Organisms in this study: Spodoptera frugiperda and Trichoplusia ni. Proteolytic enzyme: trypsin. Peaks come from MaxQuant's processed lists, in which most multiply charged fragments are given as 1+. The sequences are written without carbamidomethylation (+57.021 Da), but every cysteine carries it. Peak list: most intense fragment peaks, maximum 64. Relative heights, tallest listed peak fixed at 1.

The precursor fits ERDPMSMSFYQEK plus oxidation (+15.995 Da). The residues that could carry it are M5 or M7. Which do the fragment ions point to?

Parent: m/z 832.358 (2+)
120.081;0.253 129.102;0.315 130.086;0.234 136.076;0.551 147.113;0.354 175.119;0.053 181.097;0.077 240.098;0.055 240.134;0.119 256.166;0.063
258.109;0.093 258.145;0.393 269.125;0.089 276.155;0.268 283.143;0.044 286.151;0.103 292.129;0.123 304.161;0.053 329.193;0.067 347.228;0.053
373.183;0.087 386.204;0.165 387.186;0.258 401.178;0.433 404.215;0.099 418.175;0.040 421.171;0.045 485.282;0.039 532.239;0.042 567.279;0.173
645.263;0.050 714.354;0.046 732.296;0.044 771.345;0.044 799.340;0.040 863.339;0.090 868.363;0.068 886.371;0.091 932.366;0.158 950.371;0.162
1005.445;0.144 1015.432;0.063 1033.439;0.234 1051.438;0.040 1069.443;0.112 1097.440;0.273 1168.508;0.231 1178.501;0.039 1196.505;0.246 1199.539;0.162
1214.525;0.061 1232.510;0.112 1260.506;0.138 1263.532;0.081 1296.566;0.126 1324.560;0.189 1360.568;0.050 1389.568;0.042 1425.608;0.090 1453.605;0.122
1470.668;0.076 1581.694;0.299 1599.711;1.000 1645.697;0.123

The location is M5: ERDPM[+15.9949]SMSFYQEK. The modification must be on M5, not on M7, to fit b5 at 645.263 and b6 at 732.296.

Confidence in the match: 98%
Interpreted peaks: 120.081 imm. F, 129.102 y1-H2O, 130.086 y1-NH3, 136.076 imm. Y, 147.113 y1, 240.098 int QE-H2O, 258.109 int QE, 258.145 y2-H2O, 269.125 b2-NH3, 276.155 y2, 286.151 b2, 292.129 int YQ, 373.183 a3, 386.204 y3-H2O, 387.186 y3-NH3, 401.178 b3, 404.215 y3, 421.171 int YQE, 567.279 y4, 645.263 b5, 732.296 b6, 799.340 b7-CH4SO, 863.339 b7, 886.371 b8-CH4SO, 932.366 b8-H2O, 950.371 b8, 1033.439 b9-CH4SO, 1069.443 a9, 1097.440 b9, 1196.505 b10-CH4SO, 1199.539 y10-CH4SO, 1232.510 a10, 1260.506 b10, 1263.532 y10, 1324.560 b11-CH4SO, 1453.605 b12-CH4SO, 1470.668 y12-CH4SO